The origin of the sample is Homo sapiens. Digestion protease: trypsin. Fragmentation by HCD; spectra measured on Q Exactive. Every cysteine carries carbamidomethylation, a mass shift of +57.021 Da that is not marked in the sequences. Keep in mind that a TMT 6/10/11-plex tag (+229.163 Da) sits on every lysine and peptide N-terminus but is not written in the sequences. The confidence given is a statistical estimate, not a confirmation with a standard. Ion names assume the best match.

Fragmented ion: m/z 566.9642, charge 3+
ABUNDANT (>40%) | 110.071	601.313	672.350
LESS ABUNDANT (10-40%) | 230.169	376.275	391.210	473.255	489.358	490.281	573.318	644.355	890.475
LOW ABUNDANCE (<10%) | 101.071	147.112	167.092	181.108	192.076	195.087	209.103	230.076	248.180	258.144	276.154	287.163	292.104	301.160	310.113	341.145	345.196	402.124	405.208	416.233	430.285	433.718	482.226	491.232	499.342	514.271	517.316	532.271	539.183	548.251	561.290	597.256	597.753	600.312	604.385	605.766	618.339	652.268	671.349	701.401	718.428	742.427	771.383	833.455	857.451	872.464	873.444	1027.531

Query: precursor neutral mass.
Subtract 1.00728 from the m/z and multiply the result by 3: 1697.871 Da.

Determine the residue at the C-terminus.
Lysine [K].

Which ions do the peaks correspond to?
y1 +K 376.28 | y2 +I 489.36 | y3 +D 604.39 | y4 +N 718.43 | y5 +D 833.46 | y6 +G 890.48 | y7 +H 1027.53 | y7^2 514.27 | b1 +D 345.20 | b2 +A 416.23 | b3 +G 473.26 | b4 +Q 601.31 | b5 +A 672.35 | b6^2 +H 405.21 | b7^2 +G 433.72 | b8^2 +D 491.23 | b9^2 +N 548.25 | b10^2 +D 605.77 | y4-17 701.40 | y6-18 872.46 | y6-17 873.44 | b8-18^2 482.23 | b10-17^2 597.26 | a4 573.32 | a5 644.36 | p-17^3 561.29 | int HG-28 167.09 | int AH-28 181.11 | int HG 195.09 | int AH 209.10 | int DN 230.08 | int HGD 310.11 | int GDND 402.12 | imm Q 101.07 | imm H 110.07 | whole tag 230.17 | b10-17^2 13C 597.75

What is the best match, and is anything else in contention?
DAGQAHGDNDIK
Estimated probability: 0.99
Alternative assignments: none close

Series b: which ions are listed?
b1, b2, b3, b4, b5, b6, b7, b8, b9 and b10.